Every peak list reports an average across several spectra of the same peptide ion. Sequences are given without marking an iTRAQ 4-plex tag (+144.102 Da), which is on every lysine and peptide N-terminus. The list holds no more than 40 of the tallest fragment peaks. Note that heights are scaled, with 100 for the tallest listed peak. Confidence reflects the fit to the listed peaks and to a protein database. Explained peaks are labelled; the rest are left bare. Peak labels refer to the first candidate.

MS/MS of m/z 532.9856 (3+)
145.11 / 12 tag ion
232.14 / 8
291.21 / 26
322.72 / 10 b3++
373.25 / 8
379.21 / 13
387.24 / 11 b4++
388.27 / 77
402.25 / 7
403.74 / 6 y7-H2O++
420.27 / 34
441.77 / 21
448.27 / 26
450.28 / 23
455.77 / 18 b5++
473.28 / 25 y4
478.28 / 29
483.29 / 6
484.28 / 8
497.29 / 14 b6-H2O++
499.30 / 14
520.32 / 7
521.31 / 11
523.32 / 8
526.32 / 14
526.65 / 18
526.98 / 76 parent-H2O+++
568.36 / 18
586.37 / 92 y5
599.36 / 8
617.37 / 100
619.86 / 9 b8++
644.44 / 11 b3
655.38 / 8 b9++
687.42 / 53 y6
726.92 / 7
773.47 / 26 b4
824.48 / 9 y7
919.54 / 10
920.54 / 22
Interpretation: KLNEHTINALR
Probability correct: 99%
Alternative assignments: nothing close
Molecular formula: C64[13C]6H121N21[15N]2O19
Monoisotopic mass: 1595.9351 Da
Share of listed intensity explained: 42%

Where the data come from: The sample material stems from Plasmodium falciparum. Fragmented by HCD.